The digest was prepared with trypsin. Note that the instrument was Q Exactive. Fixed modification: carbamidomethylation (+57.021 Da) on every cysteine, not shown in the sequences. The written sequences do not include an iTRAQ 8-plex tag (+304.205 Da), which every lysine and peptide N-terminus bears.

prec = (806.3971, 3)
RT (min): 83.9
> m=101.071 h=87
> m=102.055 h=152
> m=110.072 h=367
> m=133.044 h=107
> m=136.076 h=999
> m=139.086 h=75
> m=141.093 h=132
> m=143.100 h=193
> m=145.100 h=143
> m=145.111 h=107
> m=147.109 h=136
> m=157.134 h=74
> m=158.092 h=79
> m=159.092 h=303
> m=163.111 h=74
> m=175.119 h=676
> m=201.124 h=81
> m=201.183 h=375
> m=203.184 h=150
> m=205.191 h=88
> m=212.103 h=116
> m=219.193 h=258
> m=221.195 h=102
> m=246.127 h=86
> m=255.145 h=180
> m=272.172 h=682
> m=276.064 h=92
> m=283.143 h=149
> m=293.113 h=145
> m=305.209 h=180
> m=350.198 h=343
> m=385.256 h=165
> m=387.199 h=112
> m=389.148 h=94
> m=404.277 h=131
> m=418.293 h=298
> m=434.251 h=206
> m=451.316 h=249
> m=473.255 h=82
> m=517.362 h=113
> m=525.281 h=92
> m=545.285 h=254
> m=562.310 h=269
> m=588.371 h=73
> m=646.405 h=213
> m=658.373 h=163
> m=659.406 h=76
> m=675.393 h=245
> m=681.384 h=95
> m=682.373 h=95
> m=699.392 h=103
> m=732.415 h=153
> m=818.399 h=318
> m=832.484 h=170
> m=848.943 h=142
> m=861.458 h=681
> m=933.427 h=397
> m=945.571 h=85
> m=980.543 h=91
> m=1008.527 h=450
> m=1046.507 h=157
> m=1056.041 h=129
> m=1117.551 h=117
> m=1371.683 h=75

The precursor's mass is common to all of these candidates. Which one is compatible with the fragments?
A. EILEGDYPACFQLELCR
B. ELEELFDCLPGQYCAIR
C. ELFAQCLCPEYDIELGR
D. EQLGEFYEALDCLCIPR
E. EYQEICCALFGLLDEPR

The answer is D. Count the b and y ions that match: 2 for A, 2 for B, 2 for C, 16 for D and 3 for E.

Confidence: secure, 99%
Annotated peaks:
- imm(Y), 136.076
- y2, 272.172
- b5, 861.458
- y1, 175.119
- b6, 1008.527
- y7, 933.427
- y6, 818.399
- b2, 562.310
- y4, 545.285
- b3, 675.393
- b1, 434.251
- whole tag, 305.209
- y2-NH3, 255.145
- y3, 385.256
- y5, 658.373
- y8, 1046.507
- b4, 732.415
- imm(E), 102.055
- YE internal, 293.113
- y9, 1117.551
- imm(C(cam)), 133.044
- LDC internal, 389.148
- DC internal, 276.064
- imm(Q), 101.071
- y1-NH3, 158.092
- b9, 1371.683